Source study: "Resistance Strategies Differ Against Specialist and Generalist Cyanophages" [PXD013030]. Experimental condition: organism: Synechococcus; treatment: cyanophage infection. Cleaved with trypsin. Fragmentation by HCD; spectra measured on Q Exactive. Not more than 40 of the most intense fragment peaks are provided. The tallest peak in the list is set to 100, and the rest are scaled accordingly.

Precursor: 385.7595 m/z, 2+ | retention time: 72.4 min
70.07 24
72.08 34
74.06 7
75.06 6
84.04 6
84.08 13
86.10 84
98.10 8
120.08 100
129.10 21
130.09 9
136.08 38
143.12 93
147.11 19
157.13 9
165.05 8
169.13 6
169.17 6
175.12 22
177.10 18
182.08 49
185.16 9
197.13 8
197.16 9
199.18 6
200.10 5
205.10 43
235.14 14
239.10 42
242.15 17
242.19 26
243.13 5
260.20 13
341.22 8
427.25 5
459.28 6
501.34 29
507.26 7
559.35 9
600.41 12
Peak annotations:
m/z 147.11: y1 +K
m/z 260.20: y2 +I
m/z 501.34: y5 +AAV
m/z 600.41: y6 +V
m/z 341.22: b3 +[Carbamidomethyl]-IVA
m/z 129.10: y1-18
m/z 130.09: y1-17
m/z 143.12: a1
m/z 242.19: a2
m/z 242.15: internal-VAA
m/z 72.08: immonium V
m/z 84.08: immonium K-17
m/z 86.10: immonium L/I
Match: [Carbamidomethyl]-IVAAVIK - fair, 75%
Neutral mass: 769.504 Da